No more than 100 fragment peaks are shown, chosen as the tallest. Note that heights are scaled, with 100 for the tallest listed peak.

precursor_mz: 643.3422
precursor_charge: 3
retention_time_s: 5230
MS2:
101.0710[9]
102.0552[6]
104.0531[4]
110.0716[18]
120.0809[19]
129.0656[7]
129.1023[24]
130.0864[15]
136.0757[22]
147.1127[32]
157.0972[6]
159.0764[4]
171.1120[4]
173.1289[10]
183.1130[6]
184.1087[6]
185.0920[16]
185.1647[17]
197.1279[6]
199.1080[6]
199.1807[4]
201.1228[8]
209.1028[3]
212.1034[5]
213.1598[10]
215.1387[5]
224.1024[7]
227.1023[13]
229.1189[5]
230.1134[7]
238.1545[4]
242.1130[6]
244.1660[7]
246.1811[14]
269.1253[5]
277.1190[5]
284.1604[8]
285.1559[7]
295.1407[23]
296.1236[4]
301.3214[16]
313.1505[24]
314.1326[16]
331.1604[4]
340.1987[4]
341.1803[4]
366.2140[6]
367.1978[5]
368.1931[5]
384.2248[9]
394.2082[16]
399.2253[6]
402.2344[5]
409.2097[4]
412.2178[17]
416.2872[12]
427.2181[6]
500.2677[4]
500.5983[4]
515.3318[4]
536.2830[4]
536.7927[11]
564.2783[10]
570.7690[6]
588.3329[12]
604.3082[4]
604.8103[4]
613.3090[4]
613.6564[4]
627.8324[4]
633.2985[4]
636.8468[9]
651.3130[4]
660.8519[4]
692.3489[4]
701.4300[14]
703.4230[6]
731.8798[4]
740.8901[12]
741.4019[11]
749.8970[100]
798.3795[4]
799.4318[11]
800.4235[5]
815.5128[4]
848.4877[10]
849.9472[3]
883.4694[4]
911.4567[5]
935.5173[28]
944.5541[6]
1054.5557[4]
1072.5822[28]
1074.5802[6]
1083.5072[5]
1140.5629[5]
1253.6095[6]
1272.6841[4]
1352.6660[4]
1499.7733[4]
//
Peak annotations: y14^2+ 749.90 | y1 147.11 | y10 1072.58 | y9 935.52 | b4-H2O 313.15 | y1-H2O 129.10 | imm(F) 120.08 | imm(H) 110.07 | b5-H2O 412.22 | internal LV-CO 185.16 | internal PES 314.13 | y1-NH3 130.09 | y2 246.18 | internal PE 227.10 | y4 416.29 | y6 588.33 | y14-H2O^2+ 740.89 | y10^2+ 536.79 | y15^2+ 799.43 | internal TV-CO 173.13 | internal LV 213.16 | internal PESIH 564.28 | y8 848.49 | a2 101.07 | y12^2+ 636.85 | internal TV 201.12 | b3 230.11 | b2 129.07 | internal TV-H2O 183.11 | internal TVPE 427.22 | internal TTVP 399.23 | internal VP 197.13 | internal PE-CO 199.11 | imm(E) 102.06 | b3-H2O 212.10 | internal IG 171.11 | y12 1272.68 | b4 331.16 | internal PES-H2O 296.12 | internal GT 159.08 | internal PESIHS 651.31
Possible identities:
* AGTTVPESIHSFIGDGLVK	confident, 99%
PTMs: none
Calculated monoisotopic mass: 1927.0051 Da
Explained intensity: 61%
Residues the ladder does not order: A1-G2, P6-E7, S8-I9, F12-I13, G14-D15, G16-L17

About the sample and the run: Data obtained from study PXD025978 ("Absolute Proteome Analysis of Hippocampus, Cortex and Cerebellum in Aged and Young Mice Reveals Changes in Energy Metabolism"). Origin (species): Mus musculus. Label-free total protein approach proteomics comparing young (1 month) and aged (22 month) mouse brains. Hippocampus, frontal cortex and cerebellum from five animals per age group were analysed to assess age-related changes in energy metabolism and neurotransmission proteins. Enzymatic digestion was performed using trypsin. Mass spectrometer Q Exactive HF, fragmentation HCD.